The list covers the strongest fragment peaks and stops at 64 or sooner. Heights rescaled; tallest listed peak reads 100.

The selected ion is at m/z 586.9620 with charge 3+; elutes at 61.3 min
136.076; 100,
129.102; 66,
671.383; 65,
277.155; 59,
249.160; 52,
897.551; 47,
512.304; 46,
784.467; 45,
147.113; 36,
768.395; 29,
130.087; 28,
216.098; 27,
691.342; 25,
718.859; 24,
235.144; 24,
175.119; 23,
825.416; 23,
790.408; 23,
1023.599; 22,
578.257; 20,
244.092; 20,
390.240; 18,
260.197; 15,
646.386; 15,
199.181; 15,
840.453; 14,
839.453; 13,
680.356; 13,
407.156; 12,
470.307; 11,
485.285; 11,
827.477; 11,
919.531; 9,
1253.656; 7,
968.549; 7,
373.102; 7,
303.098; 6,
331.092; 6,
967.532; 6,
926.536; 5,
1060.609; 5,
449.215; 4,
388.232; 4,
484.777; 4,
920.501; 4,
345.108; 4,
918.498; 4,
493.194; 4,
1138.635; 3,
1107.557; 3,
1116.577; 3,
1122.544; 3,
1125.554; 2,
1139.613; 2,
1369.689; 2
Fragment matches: {"129.102": "y1-H2O", "130.087": "y1-NH3", "136.076": "Imm-Y", "147.113": "y1", "216.098": "a2", "244.092": "b2", "260.197": "y2", "390.240": "y3-NH3", "407.156": "b3", "493.194": "int(YVDD)", "512.304": "y8^2+", "827.477": "y6", "1023.599": "y8", "1138.635": "y9", "1253.656": "y10"}
Putative peptide: NEYVDDPVYRTFLK
ID confidence: almost certain, 99%
Chemical formula: C81H119N19O25
Theoretical neutral mass: 1757.8625 Da
Matched intensity: 39%
Protein: Lysine-specific demethylase 4C (Kdm4c, Q8VCD7)
Taxon: Mus musculus
Neutral mass: 1757.864 Da
Residues whose order the peaks leave open: N1-E2, P7-V8, Y9-F12
Probably mixed in: LYLINSPVVR/2 at m/z 587.35, with y1 175.119, b2 277.155, y4 470.307, y6 671.383, y7 784.467, y8 897.551, y9 1060.609

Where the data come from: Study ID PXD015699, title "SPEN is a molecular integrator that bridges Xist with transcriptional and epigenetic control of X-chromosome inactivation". The analysed material came from Mus musculus. Sample conditions: material: nuclear extract; extract: GFP-trap immunoprecipitate. Proteins were digested with trypsin. Measured on Q Exactive HF-X (HCD).